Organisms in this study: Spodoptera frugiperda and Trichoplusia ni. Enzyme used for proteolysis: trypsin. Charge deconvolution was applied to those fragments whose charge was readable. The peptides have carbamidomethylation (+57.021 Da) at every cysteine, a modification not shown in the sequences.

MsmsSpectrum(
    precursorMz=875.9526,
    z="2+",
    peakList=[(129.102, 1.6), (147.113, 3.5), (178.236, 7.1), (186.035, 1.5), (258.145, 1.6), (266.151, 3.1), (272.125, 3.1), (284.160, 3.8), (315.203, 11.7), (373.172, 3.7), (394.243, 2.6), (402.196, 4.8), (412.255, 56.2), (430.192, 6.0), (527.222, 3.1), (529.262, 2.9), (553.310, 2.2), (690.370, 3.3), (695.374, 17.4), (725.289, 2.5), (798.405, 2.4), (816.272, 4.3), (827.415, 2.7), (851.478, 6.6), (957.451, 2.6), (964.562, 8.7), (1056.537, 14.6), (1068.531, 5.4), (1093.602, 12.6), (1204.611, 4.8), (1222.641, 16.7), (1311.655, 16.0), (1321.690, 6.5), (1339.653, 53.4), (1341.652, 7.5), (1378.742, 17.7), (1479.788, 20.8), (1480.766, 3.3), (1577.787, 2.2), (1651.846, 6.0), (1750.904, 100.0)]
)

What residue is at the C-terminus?
Lysine (K).

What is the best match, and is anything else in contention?
VGDTGVEELRPGEPPAK
Certainty: very high

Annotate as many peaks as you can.
a2 (129.102); y1 (147.113); int TGV (258.145); int PPA (266.151); b3 (272.125); y3 (315.203); b4 (373.172); y4-H2O (394.243); a5 (402.196); y4 (412.255); b5 (430.192); b6 (529.262); y7 (695.374); y8 (851.478); y9 (964.562); b10 (1056.537); y10 (1093.602); y11 (1222.641); a13 (1311.655); b13 (1339.653); y13 (1378.742); y14 (1479.788); y15-NH3 (1577.787); y16 (1651.846); p (1750.904)

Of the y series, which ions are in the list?
y1, y3, y4, y7, y8, y9, y10, y11, y13, y14 and y16.

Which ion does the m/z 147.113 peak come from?
m/z 147.113 corresponds to y1, i.e. the last residue (K), charge 1+.

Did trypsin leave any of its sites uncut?
Zero missed sites.

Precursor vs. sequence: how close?
The calculated m/z comes out at 875.9521, for an error of +0.5 ppm.